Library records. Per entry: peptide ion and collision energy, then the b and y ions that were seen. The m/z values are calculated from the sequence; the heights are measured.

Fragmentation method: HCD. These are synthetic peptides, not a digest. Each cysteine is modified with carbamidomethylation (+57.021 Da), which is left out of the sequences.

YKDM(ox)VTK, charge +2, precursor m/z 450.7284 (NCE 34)
147.113=38 = y1
248.160=44 = y2
292.166=14 = b2
347.229=16 = y3
369.197=35 = y6++
377.676=2 = b6++
407.193=10 = b3
494.264=18 = y4
554.228=6 = b4
609.291=100 = y5
653.296=4 = b5
737.386=42 = y6
754.344=2 = b6

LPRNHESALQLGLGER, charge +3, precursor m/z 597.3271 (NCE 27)
175.119=6 = y1
304.162=2 = y2
309.677=9 = b5++
322.690=2 = y6++
361.183=17 = y3
374.198=37 = b6++
386.719=4 = y7++
417.714=35 = b7++
443.261=3 = y8++
453.233=82 = b8++
474.267=11 = y4
481.288=2 = b4
509.775=56 = b9++
531.289=98 = y5
573.804=100 = b10++
618.347=14 = b5
630.346=34 = b11++
644.373=73 = y6
658.857=14 = b12++
715.399=4 = b13++
743.910=1 = b14++
747.390=5 = b6
772.431=49 = y7
790.419=2 = y14++
808.431=2 = b15++
834.422=2 = b7
838.945=6 = y15++
885.515=15 = y8
905.459=9 = b8
956.552=8 = y9
1018.543=11 = b9
1043.584=14 = y10
1146.601=2 = b10
1172.627=1 = y11

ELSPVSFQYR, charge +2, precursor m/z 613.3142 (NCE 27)
175.119=5 = y1
243.134=24 = b2
330.166=11 = b3
338.182=8 = y2
400.208=2 = y6++
448.735=100 = y7++
466.241=14 = y3
492.251=45 = y8++
613.309=36 = y4
700.341=96 = y5
799.410=19 = y6
896.462=83 = y7
983.495=50 = y8

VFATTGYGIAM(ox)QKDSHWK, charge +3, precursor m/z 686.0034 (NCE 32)
147.113=47 = y1
247.144=100 = b2
318.181=26 = b3
333.192=37 = y2
470.251=11 = y3
557.283=26 = y4
573.772=16 = y9++
630.314=16 = y10++
658.824=32 = y11++
672.310=26 = y5
740.361=21 = b7
768.867=32 = y13++
800.405=16 = y6
819.391=42 = y14++
869.914=26 = y15++
905.433=58 = y16++
910.467=5 = b9
928.464=11 = y7
978.967=16 = y17++
981.504=5 = b10
1075.499=11 = y8
1146.536=26 = y9
1259.620=5 = y10
1316.642=11 = y11

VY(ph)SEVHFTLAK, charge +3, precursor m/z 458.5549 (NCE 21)
147.113=79 = y1
218.150=10 = y2
343.105=29 = b2
358.708=26 = y6++
398.157=45 = b6++
408.242=46 = y7++
430.137=5 = b3
432.282=12 = y4
471.691=14 = b7++
516.280=63 = y9++
522.215=34 = b8++
559.180=24 = b4
578.757=15 = b9++
579.350=42 = y5
614.276=11 = b10++
637.794=100 = y10++
658.248=11 = b5

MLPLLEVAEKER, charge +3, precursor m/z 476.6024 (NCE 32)
175.119=18 = y1
216.632=2 = y3++
245.132=30 = b2
281.153=2 = y4++
304.162=9 = y2
316.672=6 = y5++
366.206=19 = y6++
430.727=15 = y7++
432.257=24 = y3
487.269=73 = y8++
543.811=54 = y9++
561.299=25 = y4
592.338=100 = y10++
632.336=58 = y5
648.880=4 = y11++
731.405=51 = y6
860.447=57 = y7
973.531=63 = y8
1086.615=15 = y9

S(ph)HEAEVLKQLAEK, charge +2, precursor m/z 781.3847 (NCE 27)
147.113=27 = y1
276.155=38 = y2
305.065=51 = b2
347.193=45 = y3
434.107=45 = b3
460.277=27 = y4
505.144=27 = b4
564.835=4 = y10++
588.335=38 = y5
629.356=16 = y11++
634.187=27 = b5
643.811=4 = b11++
697.886=85 = y12++
708.332=31 = b12++
716.430=53 = y6
829.514=54 = y7
846.339=23 = b7
928.583=48 = y8
974.434=8 = b8
1057.625=49 = y9
1102.493=4 = b9
1128.662=100 = y10
1215.577=15 = b10
1257.705=48 = y11
1286.614=15 = b11
1415.657=6 = b12

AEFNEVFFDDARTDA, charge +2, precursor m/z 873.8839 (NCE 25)
201.087=20 = b2
306.130=3 = y3
348.155=9 = b3
462.231=8 = y4
533.268=17 = y5
591.241=29 = b5
648.295=13 = y6
690.309=20 = b6
700.310=1 = y12++
721.323=2 = b12++
763.322=25 = y7
773.844=7 = y13++
829.360=2 = b14++
837.378=7 = b7
838.365=3 = y14++
910.390=50 = y8
984.446=2 = b8
1057.458=100 = y9
1156.527=35 = y10
1285.570=11 = y11
1399.612=8 = y12
1441.638=2 = b12
1546.681=3 = y13

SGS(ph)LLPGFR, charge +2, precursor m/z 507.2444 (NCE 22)
145.061=2 = b2
175.119=1 = y1
238.634=1 = y4++
312.059=3 = b3
379.209=2 = y3
425.143=2 = b4
476.262=100 = y4
538.227=9 = b5
589.346=17 = y5
702.430=4 = y6
869.428=1 = y7

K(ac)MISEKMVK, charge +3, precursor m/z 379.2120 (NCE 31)
147.113=40 = y1
246.181=25 = y2
253.162=1 = y4++
302.153=45 = b2
361.199=16 = y6++
377.222=39 = y3
415.237=23 = b3
417.741=19 = y7++
445.727=1 = b7++
483.262=10 = y8++
502.269=6 = b4
505.317=23 = y4
631.312=5 = b5
634.359=11 = y5
721.391=100 = y6
759.407=3 = b6
834.475=21 = y7
890.447=4 = b7

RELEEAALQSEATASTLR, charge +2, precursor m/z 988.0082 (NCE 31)
175.119=100 = y1
286.151=16 = b2
288.203=16 = y2
476.283=11 = y4
528.278=49 = b4
657.320=46 = b5
664.328=16 = b12++
714.852=11 = b13++
719.405=46 = y7
728.357=11 = b6
799.394=22 = b7
912.479=35 = b8
935.479=27 = y9
1040.537=35 = b9
1063.538=24 = y10
1127.569=8 = b10
1176.622=19 = y11
1247.659=22 = y12
1256.612=43 = b11
1318.696=62 = y13
1327.649=24 = b12
1428.697=14 = b13
1447.739=41 = y14
1499.734=19 = b14
1576.781=8 = y15
1586.766=11 = b15
1687.813=11 = b16
1689.865=14 = y16
1800.897=38 = b17
1818.908=24 = y17

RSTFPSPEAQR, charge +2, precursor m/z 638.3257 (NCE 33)
175.119=100 = y1
244.140=8 = b2
303.178=5 = y2
345.188=11 = b3
374.215=82 = y3
387.201=5 = b7++
451.722=8 = b8++
487.241=5 = b9++
492.257=35 = b4
551.270=3 = b10++
589.309=4 = b5
600.310=17 = y5
676.341=55 = b6
687.342=10 = y6
784.395=75 = y7
902.437=81 = b8
931.463=18 = y8
973.474=28 = b9
1032.511=17 = y9
1101.532=40 = b10
1119.543=60 = y10

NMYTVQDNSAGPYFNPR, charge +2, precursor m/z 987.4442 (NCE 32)
175.119=11 = y1
246.091=52 = b2
272.172=45 = y2
386.215=28 = y3
409.154=51 = b3
510.202=13 = b4
533.283=15 = y4
696.346=4 = y5
793.399=38 = y6
850.421=78 = y7
921.458=38 = y8
1008.490=30 = y9
1122.533=61 = y10
1237.560=63 = y11
1365.618=100 = y12
1464.687=39 = y13
1565.734=46 = y14
1728.798=15 = y15